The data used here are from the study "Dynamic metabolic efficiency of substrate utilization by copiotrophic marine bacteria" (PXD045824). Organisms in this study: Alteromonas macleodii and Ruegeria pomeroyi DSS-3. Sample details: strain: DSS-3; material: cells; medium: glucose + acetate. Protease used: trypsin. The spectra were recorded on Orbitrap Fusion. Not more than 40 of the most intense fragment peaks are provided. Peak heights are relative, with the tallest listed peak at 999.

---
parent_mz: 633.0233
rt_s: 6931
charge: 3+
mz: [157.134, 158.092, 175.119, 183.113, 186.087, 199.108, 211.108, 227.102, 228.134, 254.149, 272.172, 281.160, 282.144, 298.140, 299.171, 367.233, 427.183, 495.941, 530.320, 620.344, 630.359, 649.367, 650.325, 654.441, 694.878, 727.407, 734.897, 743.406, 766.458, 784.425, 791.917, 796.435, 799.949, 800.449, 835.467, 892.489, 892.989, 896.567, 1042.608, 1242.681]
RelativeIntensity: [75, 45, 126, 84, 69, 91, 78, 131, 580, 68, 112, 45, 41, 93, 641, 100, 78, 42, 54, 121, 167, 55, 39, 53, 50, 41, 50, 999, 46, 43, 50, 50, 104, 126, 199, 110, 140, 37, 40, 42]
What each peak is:
y12++: 743.406
b3: 299.171
b2: 228.134
y14++: 835.467
y10++: 630.359
y15++ isotope: 892.989
int PE: 227.102
y1: 175.119
y13++ isotope: 800.449
b6-H2O: 620.344
y2: 272.172
y15++: 892.489
y13++: 799.949
int PEA: 298.140
int PE-CO: 199.108
b2-NH3: 211.108
int PEAE: 427.183
int NA: 186.087
y8++: 530.320
y5: 654.441
y12-NH3++: 734.897
y11++: 694.878
y6-NH3: 766.458
y1-NH3: 158.092
b3-H2O: 281.160
y10-NH3: 1242.681
b3-NH3: 282.144
y8-NH3: 1042.608
y7: 896.567
Hits:
- INALPEAEYLEILRPR, 0.99
Theoretical neutral mass: 1896.0469 Da
Precursor error: +0.6 ppm
Matched intensity: 87%
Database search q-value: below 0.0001
From protein: Ubiquinone biosynthesis hydroxylase, UbiH/UbiF/VisC/COQ6 family (SPO3419, Q5LMZ3)
Residues: 252-267
Organism: Ruegeria pomeroyi
Measured neutral mass: 1896.048 Da